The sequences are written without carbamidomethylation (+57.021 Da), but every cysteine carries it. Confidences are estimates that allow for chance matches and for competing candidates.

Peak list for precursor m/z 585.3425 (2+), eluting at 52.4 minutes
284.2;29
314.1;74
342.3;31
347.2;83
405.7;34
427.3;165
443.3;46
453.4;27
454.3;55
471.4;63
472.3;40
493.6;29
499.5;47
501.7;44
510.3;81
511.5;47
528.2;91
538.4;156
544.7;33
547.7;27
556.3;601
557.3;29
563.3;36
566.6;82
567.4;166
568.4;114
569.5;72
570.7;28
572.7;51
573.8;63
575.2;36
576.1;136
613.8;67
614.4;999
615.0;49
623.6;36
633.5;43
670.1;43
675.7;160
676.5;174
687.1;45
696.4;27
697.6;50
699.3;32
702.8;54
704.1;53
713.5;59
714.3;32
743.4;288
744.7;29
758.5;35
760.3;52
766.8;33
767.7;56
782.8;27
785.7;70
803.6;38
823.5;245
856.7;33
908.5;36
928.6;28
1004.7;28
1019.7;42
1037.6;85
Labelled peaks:
  347.2 y3 +TLN
  614.4 y6 +PGI
  743.4 y7 +E
  314.1 b3 +SII
  427.3 b4 +I
  556.3 b5 +E
  823.5 b8 +PGI
  1037.6 b10 +TL
  443.3 y4-NH3
  538.4 b5-H2O
  1019.7 b10-H2O
  576.1 prec-H2O++
  557.3 b5 isotope
Suggested sequence: SIIIEPGITLN
Conf.: very high, 99%
Other contenders: none in contention
Theoretical neutral mass: 1168.6703 Da | Mass error: +0.1 ppm | Backbone bonds with an ion: 5 of 10 | Precursor neutral mass: 1168.670 Da | Specificity: one end was not made by the enzyme | Order taken from the database: S1-I3, P6-I8, T9-L10

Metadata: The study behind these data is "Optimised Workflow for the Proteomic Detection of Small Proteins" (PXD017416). This one is from Bacillus subtilis subsp. subtilis str. 168. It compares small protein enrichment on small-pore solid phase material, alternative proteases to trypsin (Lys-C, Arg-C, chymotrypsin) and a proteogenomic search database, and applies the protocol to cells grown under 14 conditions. The sample: strain: 168 trp+; material: cells (intracellular proteins); extract: Arg-C digest; method: LTQ Orbitrap Elite, CID. Proteins were subjected to digestion with trypsin. Tandem mass spectra were obtained by CID. MS2 resolution: low (0.5 m/z tolerance).